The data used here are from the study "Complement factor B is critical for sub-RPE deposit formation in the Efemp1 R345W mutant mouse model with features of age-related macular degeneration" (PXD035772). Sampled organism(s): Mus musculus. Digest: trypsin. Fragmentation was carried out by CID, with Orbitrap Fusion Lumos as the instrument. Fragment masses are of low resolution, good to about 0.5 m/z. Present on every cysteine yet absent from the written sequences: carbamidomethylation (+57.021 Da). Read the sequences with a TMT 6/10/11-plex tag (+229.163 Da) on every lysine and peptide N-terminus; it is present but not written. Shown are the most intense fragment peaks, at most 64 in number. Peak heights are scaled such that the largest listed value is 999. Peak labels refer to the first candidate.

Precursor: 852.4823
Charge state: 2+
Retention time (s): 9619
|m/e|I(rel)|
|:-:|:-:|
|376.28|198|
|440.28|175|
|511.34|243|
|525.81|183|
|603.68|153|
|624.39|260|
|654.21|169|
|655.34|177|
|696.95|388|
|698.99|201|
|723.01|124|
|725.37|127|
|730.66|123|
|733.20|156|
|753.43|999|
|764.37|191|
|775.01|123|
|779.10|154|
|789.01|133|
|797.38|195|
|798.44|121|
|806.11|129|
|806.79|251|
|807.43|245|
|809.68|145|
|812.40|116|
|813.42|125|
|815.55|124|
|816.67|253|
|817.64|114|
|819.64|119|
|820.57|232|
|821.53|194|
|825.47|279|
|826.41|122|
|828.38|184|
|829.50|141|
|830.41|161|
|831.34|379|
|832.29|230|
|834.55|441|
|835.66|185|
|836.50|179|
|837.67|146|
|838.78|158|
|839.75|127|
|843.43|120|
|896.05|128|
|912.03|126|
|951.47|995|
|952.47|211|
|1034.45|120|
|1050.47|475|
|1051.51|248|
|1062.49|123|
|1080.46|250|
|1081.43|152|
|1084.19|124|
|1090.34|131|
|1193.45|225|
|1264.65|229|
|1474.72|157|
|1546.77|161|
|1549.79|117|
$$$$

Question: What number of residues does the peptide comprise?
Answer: Number of residues: 11.

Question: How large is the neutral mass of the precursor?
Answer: 1702.950 Da, where the mass equals 2 times (m/z − 1.00728).

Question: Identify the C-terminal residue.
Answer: Lysine (K).

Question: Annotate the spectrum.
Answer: 376.28 [y1] | 951.47 [y6] | 1080.46 [y7] | 1193.45 [y8] | 1264.65 [y9] | 440.28 [b2] | 511.34 [b3] | 624.39 [b4] | 753.43 [b5] | 1062.49 [y7-H2O] | 843.43 [precursor-H2O++] | 952.47 [y6 13C] | 1081.43 [y7 13C]

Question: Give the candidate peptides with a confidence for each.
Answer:
  PIALEPCFGNK [98%]